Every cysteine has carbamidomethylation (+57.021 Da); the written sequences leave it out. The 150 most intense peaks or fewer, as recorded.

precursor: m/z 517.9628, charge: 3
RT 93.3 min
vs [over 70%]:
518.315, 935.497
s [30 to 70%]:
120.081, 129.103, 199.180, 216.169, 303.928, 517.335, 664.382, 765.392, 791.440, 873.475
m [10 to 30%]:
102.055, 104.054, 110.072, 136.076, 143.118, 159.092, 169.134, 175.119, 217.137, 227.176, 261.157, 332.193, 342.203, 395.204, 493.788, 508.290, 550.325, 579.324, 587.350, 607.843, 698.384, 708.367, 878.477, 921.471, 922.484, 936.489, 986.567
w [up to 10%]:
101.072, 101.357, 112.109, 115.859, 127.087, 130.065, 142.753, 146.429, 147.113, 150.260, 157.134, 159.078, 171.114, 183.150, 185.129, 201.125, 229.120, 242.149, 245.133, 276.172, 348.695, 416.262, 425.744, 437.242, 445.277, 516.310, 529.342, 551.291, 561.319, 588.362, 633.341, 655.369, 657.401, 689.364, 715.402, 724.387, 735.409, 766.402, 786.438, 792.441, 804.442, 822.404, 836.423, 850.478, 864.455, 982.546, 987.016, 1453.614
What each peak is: 129.103 is y1-H2O, 120.081 is imm. F, 587.350 is y7, 159.092 is imm. W, 332.193 is y4, 136.076 is imm. Y, 261.157 is y3, 698.384 is y8-NH3, 516.310 is y6, 147.113 is y1, 445.277 is y5, 715.402 is y8, 101.072 is imm. Q, 561.319 is b4, 724.387 is b5, 276.172 is b2
Peptide call: FKVWYLQAALAGGK 99%
Modifications: none
Elemental formula: C76H114N18O17
Mass error: +3.6 ppm
Intensity explained: 19%
Observed mass: 1550.867 Da
Order not shown by the fragments: F1-K2, V3-W4

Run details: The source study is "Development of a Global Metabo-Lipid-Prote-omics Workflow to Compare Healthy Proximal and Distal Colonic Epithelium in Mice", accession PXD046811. Sample species: Mus musculus. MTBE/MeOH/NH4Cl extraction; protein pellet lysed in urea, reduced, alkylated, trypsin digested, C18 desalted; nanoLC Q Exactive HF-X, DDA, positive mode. The sample: genotype: wild type; health: healthy. Enzyme used for proteolysis: trypsin. Spectra from Q Exactive HF-X, fragmentation method HCD.